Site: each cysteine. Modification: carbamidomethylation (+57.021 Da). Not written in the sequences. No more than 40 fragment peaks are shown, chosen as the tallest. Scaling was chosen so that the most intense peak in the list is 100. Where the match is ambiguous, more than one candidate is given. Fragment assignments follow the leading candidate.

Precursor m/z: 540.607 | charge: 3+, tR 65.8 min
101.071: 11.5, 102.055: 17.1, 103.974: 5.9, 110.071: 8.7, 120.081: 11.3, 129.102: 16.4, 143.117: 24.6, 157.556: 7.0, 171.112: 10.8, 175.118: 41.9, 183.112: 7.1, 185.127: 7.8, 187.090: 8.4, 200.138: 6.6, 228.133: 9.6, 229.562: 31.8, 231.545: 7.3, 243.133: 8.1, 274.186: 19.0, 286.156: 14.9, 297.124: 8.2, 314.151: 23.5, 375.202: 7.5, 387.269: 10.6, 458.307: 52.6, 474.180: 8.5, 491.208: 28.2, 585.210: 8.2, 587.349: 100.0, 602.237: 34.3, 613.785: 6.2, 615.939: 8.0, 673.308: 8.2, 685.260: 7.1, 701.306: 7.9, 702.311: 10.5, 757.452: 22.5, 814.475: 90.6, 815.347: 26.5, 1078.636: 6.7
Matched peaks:
587.349 → y5
458.307 → y4
175.118 → y1
274.186 → y2
102.055 → Imm-E
387.269 → y3
Peptide: DRTCRACLEALVR
Chance of being right: 0.90
Matched intensity: 32%
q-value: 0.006
From protein: Leucine-rich repeat-containing protein 14B (LRRC14B, A6NHZ5)
Organism: Homo sapiens
Measured neutral mass: 1618.799 Da
Residues whose order the peaks leave open: D1-L8

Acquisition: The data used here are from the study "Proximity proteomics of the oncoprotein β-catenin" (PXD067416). Sample origin: Homo sapiens. Conditions of this sample: strain: HEK293T; material: cells, streptavidin pull-down of biotinylated proteins; treatment: biotin; dose: 500 µM biotin; time: 0.5 h biotin labelling; medium: DMEM with 10% fetal bovine serum. The digest was prepared with trypsin. Precursors were fragmented using HCD; instrument: LTQ Orbitrap Velos.